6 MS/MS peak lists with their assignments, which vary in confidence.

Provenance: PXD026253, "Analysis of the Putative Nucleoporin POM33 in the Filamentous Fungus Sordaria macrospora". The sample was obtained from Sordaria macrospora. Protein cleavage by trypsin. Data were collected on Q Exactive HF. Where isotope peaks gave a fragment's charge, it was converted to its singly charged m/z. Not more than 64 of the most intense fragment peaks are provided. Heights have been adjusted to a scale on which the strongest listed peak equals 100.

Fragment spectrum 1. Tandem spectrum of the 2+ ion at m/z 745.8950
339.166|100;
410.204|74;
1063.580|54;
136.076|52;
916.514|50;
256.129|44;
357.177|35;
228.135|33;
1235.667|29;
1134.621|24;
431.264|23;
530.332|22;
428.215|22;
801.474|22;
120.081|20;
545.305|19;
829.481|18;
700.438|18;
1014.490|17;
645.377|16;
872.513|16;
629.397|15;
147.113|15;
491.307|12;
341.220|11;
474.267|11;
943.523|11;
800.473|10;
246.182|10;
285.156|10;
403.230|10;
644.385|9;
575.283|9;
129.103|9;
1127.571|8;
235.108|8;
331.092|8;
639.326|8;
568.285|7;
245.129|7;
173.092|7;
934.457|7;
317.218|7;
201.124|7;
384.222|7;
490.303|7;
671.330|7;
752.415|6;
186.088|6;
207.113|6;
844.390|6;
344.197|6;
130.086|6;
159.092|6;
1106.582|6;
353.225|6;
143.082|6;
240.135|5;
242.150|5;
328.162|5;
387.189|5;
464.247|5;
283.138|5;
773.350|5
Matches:
* (+27.99)-AGVTAFSEAVVNAVK: 0.90
Annotated peaks:
339.166|100 (b4-H2O);
410.204|74 (b5-H2O);
1063.580|54 (y10);
136.076|52 (?);
916.514|50 (y9);
256.129|44 (b3);
357.177|35 (b4);
228.135|33 (a3);
1235.667|29 (y12);
1134.621|24 (y11);
431.264|23 (y4);
530.332|22 (y5);
428.215|22 (b5);
801.474|22 (?);
120.081|20 (imm F);
545.305|19 (?);
829.481|18 (y8);
700.438|18 (y7);
1014.490|17 (?);
645.377|16 (?);
872.513|16 (?);
629.397|15 (y6);
147.113|15 (y1);
491.307|12 (?);
341.220|11 (?);
474.267|11 (?);
943.523|11 (?);
800.473|10 (?);
246.182|10 (y2);
285.156|10 (VNA internal);
403.230|10 (?);
644.385|9 (?);
575.283|9 (b6);
129.103|9 (y1-H2O);
1127.571|8 (?);
235.108|8 (FS internal);
331.092|8 (?);
639.326|8 (?);
568.285|7 (?);
245.129|7 (?);
173.092|7 (TA internal);
934.457|7 (?);
317.218|7 (y3);
201.124|7 (VT internal);
384.222|7 (AVVN internal);
490.303|7 (?);
671.330|7 (?);
752.415|6 (?);
186.088|6 (NA internal);
207.113|6 (FS-CO internal);
844.390|6 (b9-H2O);
344.197|6 (?);
130.086|6 (y1-NH3);
159.092|6 (?);
1106.582|6 (?);
353.225|6 (?);
143.082|6 (?);
240.135|5 (?);
242.150|5 (?);
328.162|5 (?);
387.189|5 (SEAV internal);
464.247|5 (?);
283.138|5 (?);
773.350|5 (b8-H2O)

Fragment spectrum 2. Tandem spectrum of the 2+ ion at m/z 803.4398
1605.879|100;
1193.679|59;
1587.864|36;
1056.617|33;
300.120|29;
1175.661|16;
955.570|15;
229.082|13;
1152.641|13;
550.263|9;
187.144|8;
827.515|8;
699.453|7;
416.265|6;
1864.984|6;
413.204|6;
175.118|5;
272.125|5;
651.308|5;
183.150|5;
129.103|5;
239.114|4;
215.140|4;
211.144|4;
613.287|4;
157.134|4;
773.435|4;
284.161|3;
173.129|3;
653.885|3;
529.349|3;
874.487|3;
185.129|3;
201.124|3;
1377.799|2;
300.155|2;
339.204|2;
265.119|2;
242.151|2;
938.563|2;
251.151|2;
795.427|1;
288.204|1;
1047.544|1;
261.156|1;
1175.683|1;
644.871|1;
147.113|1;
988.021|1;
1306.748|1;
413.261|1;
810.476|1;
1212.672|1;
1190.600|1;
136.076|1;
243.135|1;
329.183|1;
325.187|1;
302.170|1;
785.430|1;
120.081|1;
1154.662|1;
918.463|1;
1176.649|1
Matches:
* (+27.99)-AEAIHTQQGLLGALR: 0.90
Annotated peaks:
1605.879|100 (parent);
1193.679|59 (y11);
1587.864|36 (?);
1056.617|33 (y10);
300.120|29 (b3);
1175.661|16 (y11-H2O);
955.570|15 (y9);
229.082|13 (b2);
1152.641|13 (?);
550.263|9 (b5);
187.144|8 (?);
827.515|8 (y8);
699.453|7 (y7);
416.265|6 (y4);
1864.984|6 (?);
413.204|6 (b4);
175.118|5 (y1);
272.125|5 (a3);
651.308|5 (b6);
183.150|5 (?);
129.103|5 (?);
239.114|4 (HT internal);
215.140|4 (?);
211.144|4 (?);
613.287|4 (?);
157.134|4 (AI-CO internal);
773.435|4 (?);
284.161|3 (?);
173.129|3 (?);
653.885|3 (y12 2+);
529.349|3 (y5);
874.487|3 (?);
185.129|3 (AI internal);
201.124|3 (?);
1377.799|2 (y13);
300.155|2 (?);
339.204|2 (?);
265.119|2 (?);
242.151|2 (LGA internal);
938.563|2 (?);
251.151|2 (IH internal);
795.427|1 (?);
288.204|1 (y2);
1047.544|1 (?);
261.156|1 (?);
1175.683|1 (?);
644.871|1 (?);
147.113|1 (?);
988.021|1 (?);
1306.748|1 (?);
413.261|1 (?);
810.476|1 (?);
1212.672|1 (?);
1190.600|1 (?);
136.076|1 (?);
243.135|1 (?);
329.183|1 (?);
325.187|1 (?);
302.170|1 (?);
785.430|1 (?);
120.081|1 (?);
1154.662|1 (?);
918.463|1 (?);
1176.649|1 (y11-NH3)

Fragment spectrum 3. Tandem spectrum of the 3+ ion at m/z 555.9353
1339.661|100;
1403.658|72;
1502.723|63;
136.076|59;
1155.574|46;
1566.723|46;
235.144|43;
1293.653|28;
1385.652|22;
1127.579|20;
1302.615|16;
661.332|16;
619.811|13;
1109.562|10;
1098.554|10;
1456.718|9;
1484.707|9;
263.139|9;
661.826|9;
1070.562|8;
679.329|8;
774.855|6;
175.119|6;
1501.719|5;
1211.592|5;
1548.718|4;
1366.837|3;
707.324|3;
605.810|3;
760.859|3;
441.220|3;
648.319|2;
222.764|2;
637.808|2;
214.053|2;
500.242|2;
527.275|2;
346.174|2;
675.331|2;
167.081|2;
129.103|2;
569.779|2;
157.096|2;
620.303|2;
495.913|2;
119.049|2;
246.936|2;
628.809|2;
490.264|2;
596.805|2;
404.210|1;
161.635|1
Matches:
* VYTM(+15.99)GPPREELS(+27.99)SR: 0.45
* VYTM(+15.99)GPPREELSS(+27.99)R: 0.45
Too few site-determining ions to place the modification firmly.
Annotated peaks (top candidate):
1339.661|100 (y12-CH4SO);
1403.658|72 (y12);
1502.723|63 (y13-CH4SO);
136.076|59 (imm Y);
1155.574|46 (y10);
1566.723|46 (y13);
235.144|43 (a2);
1293.653|28 (?);
1385.652|22 (y12-H2O);
1127.579|20 (?);
1302.615|16 (y11);
661.332|16 (?);
619.811|13 (?);
1109.562|10 (?);
1098.554|10 (y9);
1456.718|9 (?);
1484.707|9 (?);
263.139|9 (b2);
661.826|9 (?);
1070.562|8 (?);
679.329|8 (?);
774.855|6 (y13-H2O 2+);
175.119|6 (y1);
1501.719|5 (?);
1211.592|5 (?);
1548.718|4 (y13-H2O);
1366.837|3 (?);
707.324|3 (?);
605.810|3 (?);
760.859|3 (?);
441.220|3 (?);
648.319|2 (?);
222.764|2 (?);
637.808|2 (?);
214.053|2 (?);
500.242|2 (?);
527.275|2 (?);
346.174|2 (b3-H2O);
675.331|2 (?);
167.081|2 (?);
129.103|2 (?);
569.779|2 (y10-NH3 2+);
157.096|2 (?);
620.303|2 (?);
495.913|2 (?);
119.049|2 (?);
246.936|2 (?);
628.809|2 (?);
490.264|2 (y4);
596.805|2 (?);
404.210|1 (?);
161.635|1 (?)

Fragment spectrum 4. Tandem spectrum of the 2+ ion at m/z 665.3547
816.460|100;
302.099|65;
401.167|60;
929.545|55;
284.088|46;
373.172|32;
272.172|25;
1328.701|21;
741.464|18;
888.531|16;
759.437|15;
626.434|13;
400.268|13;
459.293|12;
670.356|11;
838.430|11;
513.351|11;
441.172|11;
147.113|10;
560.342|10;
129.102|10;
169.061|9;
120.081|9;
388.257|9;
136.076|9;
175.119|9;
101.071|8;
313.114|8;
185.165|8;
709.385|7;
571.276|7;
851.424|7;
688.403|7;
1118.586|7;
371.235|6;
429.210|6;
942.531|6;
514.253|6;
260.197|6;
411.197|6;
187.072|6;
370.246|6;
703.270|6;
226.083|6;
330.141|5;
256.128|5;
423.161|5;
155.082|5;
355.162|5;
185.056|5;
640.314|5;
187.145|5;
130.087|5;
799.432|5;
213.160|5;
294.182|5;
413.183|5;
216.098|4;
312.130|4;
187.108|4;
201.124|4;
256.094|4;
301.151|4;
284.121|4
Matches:
* (+27.99)-ASDVIGAQTAQLK: 0.85
Annotated peaks:
816.460|100 (y8);
302.099|65 (b3);
401.167|60 (b4);
929.545|55 (y9);
284.088|46 (b3-H2O);
373.172|32 (a4);
272.172|25 (?);
1328.701|21 (?);
741.464|18 (?);
888.531|16 (?);
759.437|15 (y7);
626.434|13 (?);
400.268|13 (?);
459.293|12 (y4);
670.356|11 (?);
838.430|11 (?);
513.351|11 (?);
441.172|11 (?);
147.113|10 (y1);
560.342|10 (y5);
129.102|10 (y1-H2O);
169.061|9 (b2-H2O);
120.081|9 (?);
388.257|9 (y3);
136.076|9 (?);
175.119|9 (?);
101.071|8 (imm Q);
313.114|8 (?);
185.165|8 (VI-CO internal);
709.385|7 (?);
571.276|7 (b6);
851.424|7 (?);
688.403|7 (y6);
1118.586|7 (?);
371.235|6 (y3-NH3);
429.210|6 (QTAQ internal);
942.531|6 (?);
514.253|6 (b5);
260.197|6 (y2);
411.197|6 (?);
187.072|6 (b2);
370.246|6 (y3-H2O);
703.270|6 (?);
226.083|6 (?);
330.141|5 (?);
256.128|5 (?);
423.161|5 (?);
155.082|5 (?);
355.162|5 (?);
185.056|5 (?);
640.314|5 (?);
187.145|5 (?);
130.087|5 (y1-NH3);
799.432|5 (y8-NH3);
213.160|5 (VI internal);
294.182|5 (?);
413.183|5 (?);
216.098|4 (?);
312.130|4 (?);
187.108|4 (?);
201.124|4 (?);
256.094|4 (?);
301.151|4 (AQT internal);
284.121|4 (?)

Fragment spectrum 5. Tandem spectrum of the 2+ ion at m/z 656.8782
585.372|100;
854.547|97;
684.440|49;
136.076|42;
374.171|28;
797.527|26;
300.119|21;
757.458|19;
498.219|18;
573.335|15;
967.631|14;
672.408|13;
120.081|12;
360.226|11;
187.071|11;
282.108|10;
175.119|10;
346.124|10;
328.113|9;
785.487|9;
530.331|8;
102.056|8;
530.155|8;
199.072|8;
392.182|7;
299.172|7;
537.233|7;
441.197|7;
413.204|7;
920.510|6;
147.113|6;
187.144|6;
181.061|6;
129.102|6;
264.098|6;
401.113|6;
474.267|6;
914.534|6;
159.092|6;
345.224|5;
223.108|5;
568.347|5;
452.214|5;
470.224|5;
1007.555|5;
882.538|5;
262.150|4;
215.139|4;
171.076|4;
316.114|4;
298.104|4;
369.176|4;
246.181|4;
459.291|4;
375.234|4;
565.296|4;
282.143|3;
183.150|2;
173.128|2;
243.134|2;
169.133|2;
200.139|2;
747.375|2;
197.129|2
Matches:
* EST(+27.99)LGLVPLLSR: 0.75
* ES(+27.99)TLGLVPLLSR: 0.10
Too few site-determining ions to place the modification firmly.
Annotated peaks (top candidate):
585.372|100 (y5);
854.547|97 (y8);
684.440|49 (y6);
136.076|42 (?);
374.171|28 (?);
797.527|26 (y7);
300.119|21 (?);
757.458|19 (?);
498.219|18 (b5-H2O);
573.335|15 (?);
967.631|14 (y9);
672.408|13 (?);
120.081|12 (?);
360.226|11 (?);
187.071|11 (?);
282.108|10 (?);
175.119|10 (y1);
346.124|10 (b3);
328.113|9 (b3-H2O);
785.487|9 (?);
530.331|8 (?);
102.056|8 (a1);
530.155|8 (?);
199.072|8 (b2-H2O);
392.182|7 (?);
299.172|7 (?);
537.233|7 (?);
441.197|7 (b4-H2O);
413.204|7 (?);
920.510|6 (b9-H2O);
147.113|6 (?);
187.144|6 (?);
181.061|6 (?);
129.102|6 (?);
264.098|6 (?);
401.113|6 (?);
474.267|6 (?);
914.534|6 (?);
159.092|6 (?);
345.224|5 (?);
223.108|5 (?);
568.347|5 (y5-NH3);
452.214|5 (?);
470.224|5 (?);
1007.555|5 (?);
882.538|5 (?);
262.150|4 (y2);
215.139|4 (T(+27.99)L-CO internal);
171.076|4 (?);
316.114|4 (?);
298.104|4 (?);
369.176|4 (?);
246.181|4 (?);
459.291|4 (?);
375.234|4 (y3);
565.296|4 (?);
282.143|3 (?);
183.150|2 (?);
173.128|2 (?);
243.134|2 (T(+27.99)L internal);
169.133|2 (VP-CO internal);
200.139|2 (?);
747.375|2 (?);
197.129|2 (VP internal)

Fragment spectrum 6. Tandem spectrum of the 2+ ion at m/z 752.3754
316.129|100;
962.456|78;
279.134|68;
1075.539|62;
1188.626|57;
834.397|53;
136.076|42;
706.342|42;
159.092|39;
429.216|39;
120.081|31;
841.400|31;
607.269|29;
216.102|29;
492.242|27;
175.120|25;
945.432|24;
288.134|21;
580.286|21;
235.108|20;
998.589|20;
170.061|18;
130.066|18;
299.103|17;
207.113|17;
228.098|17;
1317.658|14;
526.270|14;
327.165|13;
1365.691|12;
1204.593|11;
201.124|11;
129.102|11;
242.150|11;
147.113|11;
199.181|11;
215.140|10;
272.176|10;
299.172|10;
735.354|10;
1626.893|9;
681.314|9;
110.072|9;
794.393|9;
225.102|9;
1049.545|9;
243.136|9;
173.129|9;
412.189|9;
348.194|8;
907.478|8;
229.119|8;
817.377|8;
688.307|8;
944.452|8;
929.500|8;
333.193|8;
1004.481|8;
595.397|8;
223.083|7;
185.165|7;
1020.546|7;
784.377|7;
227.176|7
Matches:
* WELLQQVDTS(+27.99)TR: 0.40
* WELLQQVDTST(+27.99)R: 0.25
* WELLQQVDT(+27.99)STR: 0.25
Too few site-determining ions to place the modification firmly.
Annotated peaks (top candidate):
316.129|100 (b2);
962.456|78 (y8);
279.134|68 (?);
1075.539|62 (y9);
1188.626|57 (y10);
834.397|53 (y7);
136.076|42 (?);
706.342|42 (y6);
159.092|39 (imm W);
429.216|39 (b3);
120.081|31 (?);
841.400|31 (?);
607.269|29 (y5);
216.102|29 (?);
492.242|27 (y4);
175.120|25 (y1);
945.432|24 (y8-NH3);
288.134|21 (a2);
580.286|21 (?);
235.108|20 (?);
998.589|20 (?);
170.061|18 (?);
130.066|18 (?);
299.103|17 (?);
207.113|17 (?);
228.098|17 (?);
1317.658|14 (y11);
526.270|14 (?);
327.165|13 (?);
1365.691|12 (?);
1204.593|11 (?);
201.124|11 (?);
129.102|11 (?);
242.150|11 (LQ internal);
147.113|11 (?);
199.181|11 (LL-CO internal);
215.140|10 (EL-CO internal);
272.176|10 (?);
299.172|10 (?);
735.354|10 (?);
1626.893|9 (?);
681.314|9 (?);
110.072|9 (?);
794.393|9 (?);
225.102|9 (?);
1049.545|9 (?);
243.136|9 (EL internal);
173.129|9 (?);
412.189|9 (?);
348.194|8 (?);
907.478|8 (?);
229.119|8 (?);
817.377|8 (y7-NH3);
688.307|8 (?);
944.452|8 (y8-H2O);
929.500|8 (?);
333.193|8 (?);
1004.481|8 (?);
595.397|8 (?);
223.083|7 (?);
185.165|7 (?);
1020.546|7 (?);
784.377|7 (?);
227.176|7 (LL internal)